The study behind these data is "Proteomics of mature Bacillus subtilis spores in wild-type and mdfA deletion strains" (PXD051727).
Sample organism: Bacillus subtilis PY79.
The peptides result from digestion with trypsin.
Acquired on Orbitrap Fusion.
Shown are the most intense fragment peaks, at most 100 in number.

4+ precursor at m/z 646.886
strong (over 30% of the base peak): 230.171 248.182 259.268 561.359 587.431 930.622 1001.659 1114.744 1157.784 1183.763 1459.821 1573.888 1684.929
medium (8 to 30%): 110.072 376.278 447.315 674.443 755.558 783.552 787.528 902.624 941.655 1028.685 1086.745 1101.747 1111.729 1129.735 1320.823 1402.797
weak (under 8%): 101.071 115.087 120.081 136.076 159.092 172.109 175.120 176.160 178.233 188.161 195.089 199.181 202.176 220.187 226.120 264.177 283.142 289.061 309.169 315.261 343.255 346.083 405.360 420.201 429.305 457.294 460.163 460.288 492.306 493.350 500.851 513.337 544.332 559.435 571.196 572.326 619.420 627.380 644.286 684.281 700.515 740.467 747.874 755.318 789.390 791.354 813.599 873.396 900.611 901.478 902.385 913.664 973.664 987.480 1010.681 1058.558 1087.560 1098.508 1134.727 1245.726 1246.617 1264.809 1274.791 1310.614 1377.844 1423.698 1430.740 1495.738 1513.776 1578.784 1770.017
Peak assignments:
y1 +K(tmt): 376.278
y2 +A: 447.315
y3 +N: 561.359
y4 +I: 674.443
y5 +L: 787.528
y6 +L: 900.611
b1 +(tmt)-K(tmt): 587.431
b3 +PV: 783.552
b4 +F: 930.622
b5 +A: 1001.659
b6 +I: 1114.744
b8 +C(triox)H: 1402.797
b9 +G: 1459.821
b11 +PQ: 1684.929
y2-H2O: 429.305
y3-NH3: 544.332
a1: 559.435
a3: 755.558
a4: 902.624
a5: 973.664
a6: 1086.745
int. HG: 195.089
int. PQ: 226.120
int. GPQ: 283.142
int. C(triox)H: 289.061
int. C(triox)HG: 346.083
int. HGPQ: 420.201
Q immonium: 101.071
H immonium: 110.072
F immonium: 120.081
whole tag: 230.171
Hits:
  (tmt)-K(tmt)PVFAIC(triox)HGPQLLINAK(tmt): probable
PTMs: a TMT 6/10/11-plex tag on the N-terminus, a TMT 6/10/11-plex tag on K1, trioxidation on C7 and a TMT 6/10/11-plex tag on K17
Theoretical neutral mass: 2583.5179 Da
Matched intensity: 47%
Backbone bonds with an ion: 13 of 16
Stretches of unproven order: P2-V3, C7-H8, P10-Q11